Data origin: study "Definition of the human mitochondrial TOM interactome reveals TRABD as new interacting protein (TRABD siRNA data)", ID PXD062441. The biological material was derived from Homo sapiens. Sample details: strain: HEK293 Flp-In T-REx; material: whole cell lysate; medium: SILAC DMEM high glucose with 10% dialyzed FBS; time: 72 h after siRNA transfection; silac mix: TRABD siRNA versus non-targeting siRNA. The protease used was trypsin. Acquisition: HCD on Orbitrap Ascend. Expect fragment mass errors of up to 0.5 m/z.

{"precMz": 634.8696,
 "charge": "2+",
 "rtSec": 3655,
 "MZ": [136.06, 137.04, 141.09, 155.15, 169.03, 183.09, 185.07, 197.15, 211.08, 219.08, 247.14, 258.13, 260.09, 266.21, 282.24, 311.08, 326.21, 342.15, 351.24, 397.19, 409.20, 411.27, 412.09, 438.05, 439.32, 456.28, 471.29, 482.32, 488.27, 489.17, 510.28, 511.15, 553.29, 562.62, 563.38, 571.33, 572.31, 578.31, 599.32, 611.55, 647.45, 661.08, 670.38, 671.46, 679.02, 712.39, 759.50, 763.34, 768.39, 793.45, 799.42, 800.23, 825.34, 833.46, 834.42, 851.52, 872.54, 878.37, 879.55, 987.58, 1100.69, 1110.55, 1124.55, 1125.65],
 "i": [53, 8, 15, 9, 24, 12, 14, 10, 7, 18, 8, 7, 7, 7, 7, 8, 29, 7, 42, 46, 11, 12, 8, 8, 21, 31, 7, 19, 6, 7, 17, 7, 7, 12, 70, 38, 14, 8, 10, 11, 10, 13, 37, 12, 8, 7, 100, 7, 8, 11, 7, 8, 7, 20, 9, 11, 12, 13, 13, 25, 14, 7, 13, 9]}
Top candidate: APLDIPVPDPVK(+8.01)
Conf.: 99%
Theoretical neutral mass: 1267.7267 Da
Error: -1.6 ppm
Intensity explained: 40%
Backbone bonds with an ion: 8 of 11
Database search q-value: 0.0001
Organism: Homo sapiens
Neutral mass: 1267.725 Da
Peaks accounted for: 155.15 = y1; 351.24 = y3; 563.38 = y5; 759.50 = y7; 872.54 = y8; 987.58 = y9; 1100.69 = y10; 599.32 = y11++; 169.03 = b2; 282.24 = b3; 397.19 = b4; 510.28 = b5; 141.09 = a2; 482.32 = a5; 511.15 = b5 isotope